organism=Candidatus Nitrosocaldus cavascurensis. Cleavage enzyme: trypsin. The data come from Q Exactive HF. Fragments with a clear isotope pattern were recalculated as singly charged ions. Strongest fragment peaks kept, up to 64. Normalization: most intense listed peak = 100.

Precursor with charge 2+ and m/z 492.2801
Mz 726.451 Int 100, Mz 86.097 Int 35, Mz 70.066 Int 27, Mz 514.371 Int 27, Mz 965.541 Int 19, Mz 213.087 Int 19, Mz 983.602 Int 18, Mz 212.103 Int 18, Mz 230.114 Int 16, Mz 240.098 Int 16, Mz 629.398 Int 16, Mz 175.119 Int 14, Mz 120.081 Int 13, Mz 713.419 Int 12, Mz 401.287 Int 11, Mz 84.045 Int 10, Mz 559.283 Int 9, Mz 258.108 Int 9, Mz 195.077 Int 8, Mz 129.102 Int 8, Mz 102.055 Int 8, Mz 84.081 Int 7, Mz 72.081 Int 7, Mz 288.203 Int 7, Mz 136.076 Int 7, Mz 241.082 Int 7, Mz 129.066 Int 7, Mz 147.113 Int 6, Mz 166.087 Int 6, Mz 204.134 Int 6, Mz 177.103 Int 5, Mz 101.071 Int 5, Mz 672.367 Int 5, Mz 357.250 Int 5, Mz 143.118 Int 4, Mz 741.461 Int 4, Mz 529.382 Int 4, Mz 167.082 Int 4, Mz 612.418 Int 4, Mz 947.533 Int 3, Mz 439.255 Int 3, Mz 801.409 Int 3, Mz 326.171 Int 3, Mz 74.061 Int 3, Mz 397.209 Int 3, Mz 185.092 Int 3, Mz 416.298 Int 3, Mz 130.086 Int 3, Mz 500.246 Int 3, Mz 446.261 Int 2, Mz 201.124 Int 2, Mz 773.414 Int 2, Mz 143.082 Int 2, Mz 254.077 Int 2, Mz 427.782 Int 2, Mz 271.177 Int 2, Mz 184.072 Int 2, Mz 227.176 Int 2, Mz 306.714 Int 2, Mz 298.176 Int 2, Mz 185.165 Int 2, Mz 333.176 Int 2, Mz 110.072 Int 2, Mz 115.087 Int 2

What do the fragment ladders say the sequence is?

The precursor is at m/z 492.2801, its charge is 2+, and its neutral mass is 982.546 Da.

y series from the C-terminal end, starting value H2O + H+ (19.018):
y1 175.119: +156.101 = R
y2 288.203: +113.084 = L/I
y3 401.287: +113.084 = L/I
y4 514.371: +113.084 = L/I
y5 629.398: +115.027 = D
y6 726.451: +97.053 = P
Subtract the last y ion from the whole peptide (MH+): 257.10 = perhaps A + W, or C(+57.02) + P, or E + Q (order unknown)

So far the sequence reads [gap 257.10]PDLLLR, with masses in place of the unread parts. Each L may be isoleucine.

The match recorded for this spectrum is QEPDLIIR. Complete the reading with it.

QE weighs 257.101, for the gap of 257.10.
Calculated mass 982.545 Da; observed 982.546 Da.

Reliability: 0.99
Fragment ions:
- immonium P, 70.066
- immonium E-H2O, 84.045
- immonium L/I, 86.097
- a1, 101.071
- immonium E, 102.055
- y1, 175.119
- internal-PD-CO, 185.092
- internal-PD, 213.087
- internal-LI, 227.176
- a2, 230.114
- b2-H2O, 240.098
- b2-NH3, 241.082
- b2, 258.108
- y2-NH3, 271.177
- y2, 288.203
- internal-PDL, 326.171
- y3, 401.287
- internal-PDLI, 439.255
- y4, 514.371
- y5, 629.398
- y6, 726.451